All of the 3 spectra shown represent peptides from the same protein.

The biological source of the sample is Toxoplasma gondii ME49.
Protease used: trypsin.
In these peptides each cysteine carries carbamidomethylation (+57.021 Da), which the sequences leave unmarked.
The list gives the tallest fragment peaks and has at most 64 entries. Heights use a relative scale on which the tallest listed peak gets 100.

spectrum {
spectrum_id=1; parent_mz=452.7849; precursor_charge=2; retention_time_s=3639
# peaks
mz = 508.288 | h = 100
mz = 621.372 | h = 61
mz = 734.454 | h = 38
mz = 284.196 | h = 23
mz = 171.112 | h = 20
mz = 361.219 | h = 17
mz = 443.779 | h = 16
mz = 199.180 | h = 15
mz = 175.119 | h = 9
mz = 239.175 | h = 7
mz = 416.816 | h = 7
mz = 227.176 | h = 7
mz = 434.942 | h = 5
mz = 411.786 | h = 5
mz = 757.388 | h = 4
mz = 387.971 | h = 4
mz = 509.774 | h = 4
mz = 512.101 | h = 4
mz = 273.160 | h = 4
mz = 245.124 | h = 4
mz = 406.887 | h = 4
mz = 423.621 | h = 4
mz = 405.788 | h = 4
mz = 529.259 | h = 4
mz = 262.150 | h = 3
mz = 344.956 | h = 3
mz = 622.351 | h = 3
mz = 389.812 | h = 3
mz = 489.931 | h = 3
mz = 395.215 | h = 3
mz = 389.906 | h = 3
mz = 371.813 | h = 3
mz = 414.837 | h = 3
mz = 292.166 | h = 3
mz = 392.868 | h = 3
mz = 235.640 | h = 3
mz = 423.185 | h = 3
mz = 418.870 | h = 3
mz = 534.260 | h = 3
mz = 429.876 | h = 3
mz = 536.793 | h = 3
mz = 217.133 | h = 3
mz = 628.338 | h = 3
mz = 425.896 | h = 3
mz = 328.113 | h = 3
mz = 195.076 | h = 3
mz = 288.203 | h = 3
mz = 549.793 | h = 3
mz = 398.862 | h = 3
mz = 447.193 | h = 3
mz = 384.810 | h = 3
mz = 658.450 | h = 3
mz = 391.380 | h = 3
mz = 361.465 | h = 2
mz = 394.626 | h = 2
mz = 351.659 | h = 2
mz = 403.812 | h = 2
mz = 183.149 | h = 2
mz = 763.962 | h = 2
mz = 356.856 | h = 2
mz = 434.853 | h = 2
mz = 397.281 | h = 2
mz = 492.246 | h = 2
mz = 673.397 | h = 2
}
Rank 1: GLLLFVSR - confident, 99%
Explained peaks: 175.119 [y1] | 262.150 [y2] | 361.219 [y3] | 508.288 [y4] | 621.372 [y5] | 734.454 [y6] | 171.112 [b2] | 284.196 [b3] | 397.281 [b4] | 245.124 [y2-NH3] | 443.779 [precursor-H2O²⁺] | 199.180 [internal-LL-CO] | 227.176 [internal-LL]

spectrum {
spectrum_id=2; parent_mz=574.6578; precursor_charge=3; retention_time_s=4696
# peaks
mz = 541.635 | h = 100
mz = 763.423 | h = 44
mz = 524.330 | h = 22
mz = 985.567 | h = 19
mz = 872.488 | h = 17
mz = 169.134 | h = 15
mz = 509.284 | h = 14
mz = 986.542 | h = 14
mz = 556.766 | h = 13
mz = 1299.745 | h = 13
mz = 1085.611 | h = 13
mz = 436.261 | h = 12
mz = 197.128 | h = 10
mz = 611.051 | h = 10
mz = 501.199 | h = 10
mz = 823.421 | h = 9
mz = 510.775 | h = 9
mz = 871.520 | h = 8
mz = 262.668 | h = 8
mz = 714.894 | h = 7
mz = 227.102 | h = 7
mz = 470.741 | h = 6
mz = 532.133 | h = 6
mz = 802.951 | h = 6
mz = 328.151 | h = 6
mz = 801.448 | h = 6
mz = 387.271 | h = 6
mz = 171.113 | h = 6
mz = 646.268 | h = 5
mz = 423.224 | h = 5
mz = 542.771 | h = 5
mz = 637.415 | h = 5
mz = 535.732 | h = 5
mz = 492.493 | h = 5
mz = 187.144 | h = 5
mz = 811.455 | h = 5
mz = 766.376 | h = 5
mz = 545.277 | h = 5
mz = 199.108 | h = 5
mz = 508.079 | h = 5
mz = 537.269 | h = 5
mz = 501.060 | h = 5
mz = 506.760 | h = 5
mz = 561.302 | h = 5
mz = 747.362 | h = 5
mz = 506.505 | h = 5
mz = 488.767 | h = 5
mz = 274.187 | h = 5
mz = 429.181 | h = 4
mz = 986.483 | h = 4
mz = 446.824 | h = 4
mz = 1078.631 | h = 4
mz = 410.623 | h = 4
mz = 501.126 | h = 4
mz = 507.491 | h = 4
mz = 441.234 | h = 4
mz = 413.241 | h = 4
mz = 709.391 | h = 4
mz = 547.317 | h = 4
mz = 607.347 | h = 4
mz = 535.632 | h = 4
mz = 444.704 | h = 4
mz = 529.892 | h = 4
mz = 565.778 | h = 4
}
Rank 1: VPPETLVDAYLHLVR - confident, 99%
Explained peaks: 274.187 [y2] | 387.271 [y3] | 524.330 [y4] | 262.668 [y4²⁺] | 637.415 [y5] | 871.520 [y7] | 436.261 [y7²⁺] | 986.542 [y8] | 1085.611 [y9] | 1299.745 [y11] | 714.894 [y12²⁺] | 763.423 [y13²⁺] | 509.284 [y13³⁺] | 541.635 [y14³⁺] | 197.128 [b2] | 423.224 [b4] | 802.951 [y14-H2O²⁺] | 169.134 [a2] | 328.151 [internal-PET] | 441.234 [internal-PETL]

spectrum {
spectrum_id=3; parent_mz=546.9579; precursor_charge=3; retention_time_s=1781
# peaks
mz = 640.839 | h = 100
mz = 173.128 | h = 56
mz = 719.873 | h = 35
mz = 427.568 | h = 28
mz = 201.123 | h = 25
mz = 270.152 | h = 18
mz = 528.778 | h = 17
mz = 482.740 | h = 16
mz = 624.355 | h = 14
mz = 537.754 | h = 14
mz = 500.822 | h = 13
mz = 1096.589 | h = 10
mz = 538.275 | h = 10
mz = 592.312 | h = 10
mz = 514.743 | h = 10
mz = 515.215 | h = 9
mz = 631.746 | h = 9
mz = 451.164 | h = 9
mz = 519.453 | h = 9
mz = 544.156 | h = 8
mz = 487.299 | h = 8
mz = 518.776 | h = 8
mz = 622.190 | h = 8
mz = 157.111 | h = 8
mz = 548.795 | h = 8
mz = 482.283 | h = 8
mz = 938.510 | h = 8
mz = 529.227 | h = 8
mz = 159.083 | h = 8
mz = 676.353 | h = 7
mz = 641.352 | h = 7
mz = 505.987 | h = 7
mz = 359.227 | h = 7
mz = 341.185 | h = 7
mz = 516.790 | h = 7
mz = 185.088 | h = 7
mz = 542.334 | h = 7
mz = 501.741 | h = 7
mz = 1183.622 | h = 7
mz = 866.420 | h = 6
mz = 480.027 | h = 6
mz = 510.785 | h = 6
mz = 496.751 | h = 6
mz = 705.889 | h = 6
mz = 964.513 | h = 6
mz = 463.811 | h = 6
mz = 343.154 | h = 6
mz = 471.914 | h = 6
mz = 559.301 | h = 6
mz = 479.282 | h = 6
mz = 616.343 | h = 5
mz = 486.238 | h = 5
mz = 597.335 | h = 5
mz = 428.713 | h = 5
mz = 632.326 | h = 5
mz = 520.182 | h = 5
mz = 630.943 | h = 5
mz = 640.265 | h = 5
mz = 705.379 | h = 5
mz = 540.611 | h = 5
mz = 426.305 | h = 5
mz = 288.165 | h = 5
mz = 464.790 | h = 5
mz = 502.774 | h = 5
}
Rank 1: SLSAPSSASNLHQALR - confident, 99%
Explained peaks: 487.299 [y4] | 624.355 [y5] | 938.510 [y8] | 1096.589 [y10] | 548.795 [y10²⁺] | 1183.622 [y11] | 592.312 [y11²⁺] | 640.839 [y12²⁺] | 676.353 [y13²⁺] | 719.873 [y14²⁺] | 201.123 [b2] | 632.326 [y12-NH3²⁺] | 341.185 [b4-H2O] | 173.128 [a2]

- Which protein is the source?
  Uncharacterized protein (TGME49_258970, S8F418).